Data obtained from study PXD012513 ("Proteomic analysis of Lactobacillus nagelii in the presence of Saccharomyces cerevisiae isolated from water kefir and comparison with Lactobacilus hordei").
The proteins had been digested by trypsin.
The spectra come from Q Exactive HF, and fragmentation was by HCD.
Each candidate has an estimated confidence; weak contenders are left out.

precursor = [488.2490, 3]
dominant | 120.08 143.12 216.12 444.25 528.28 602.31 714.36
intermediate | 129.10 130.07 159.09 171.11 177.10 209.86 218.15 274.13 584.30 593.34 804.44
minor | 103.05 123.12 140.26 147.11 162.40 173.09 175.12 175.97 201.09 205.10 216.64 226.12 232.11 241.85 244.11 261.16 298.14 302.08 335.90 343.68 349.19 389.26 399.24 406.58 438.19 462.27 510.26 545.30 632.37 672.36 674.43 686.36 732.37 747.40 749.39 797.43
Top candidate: ERIEWFGTPEAK (high)
Modifications: none | Theoretical neutral mass: 1461.7252 Da | Error: -0.0 ppm | Matched intensity: 52% | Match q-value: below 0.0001 | Organism: Liquorilactobacillus hordei
Peaks accounted for: 147.11 (y1), 218.15 (y2), 444.25 (y4), 545.30 (y5), 602.31 (y6), 399.24 (b3), 528.28 (b4), 714.36 (b5), 129.10 (y1-H2O), 584.30 (y6-H2O), 510.26 (b4-H2O), 686.36 (a5), 173.09 (int. EA-CO), 177.10 (int. FG-CO), 201.09 (int. EA), 205.10 (int. FG), 298.14 (int. PEA), 120.08 (immonium F), 159.09 (immonium W)